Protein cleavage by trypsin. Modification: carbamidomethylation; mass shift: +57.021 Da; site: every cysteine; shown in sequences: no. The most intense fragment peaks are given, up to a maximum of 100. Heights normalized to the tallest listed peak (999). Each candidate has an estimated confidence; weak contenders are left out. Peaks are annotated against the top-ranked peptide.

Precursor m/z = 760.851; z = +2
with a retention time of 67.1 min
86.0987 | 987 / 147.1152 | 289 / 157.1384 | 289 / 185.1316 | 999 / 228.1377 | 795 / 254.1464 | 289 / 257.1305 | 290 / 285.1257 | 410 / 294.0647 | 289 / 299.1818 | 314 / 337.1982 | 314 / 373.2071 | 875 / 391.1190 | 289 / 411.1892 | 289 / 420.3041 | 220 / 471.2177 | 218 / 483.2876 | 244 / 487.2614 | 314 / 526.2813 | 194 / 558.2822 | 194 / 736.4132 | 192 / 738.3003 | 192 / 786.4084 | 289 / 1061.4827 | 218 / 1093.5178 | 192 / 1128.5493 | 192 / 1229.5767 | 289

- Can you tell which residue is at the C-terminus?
  K = lysine.

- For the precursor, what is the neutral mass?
  It comes to 1519.687 Da, via (m/z − 1.00728) × 2.

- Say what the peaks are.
  - y1 +K, 147.1152
- y3 +PE, 373.2071
- y5 +AN, 558.2822
- y7 +DL, 786.4084
- y9 +M(+15.99)Q, 1061.4827
- b2 +VQ, 228.1377
- imm(L/I), 86.0987

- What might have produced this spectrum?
  VQTMM(+15.99)QDLANPEK (prob. 85%) or VQTM(+15.99)MQDLANPEK (prob. 15%)
These differ only in where the modification sits.

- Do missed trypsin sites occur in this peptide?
  No, none.

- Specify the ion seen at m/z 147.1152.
  m/z: 147.1152 | Ion: y1 | Description: the last residue (K), charge 1+

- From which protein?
  Translation initiation factor IF-3 (infC, P55973, Helicobacter pylori), residues 141 to 153.

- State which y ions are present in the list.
  y1, y3, y5, y7 and y9.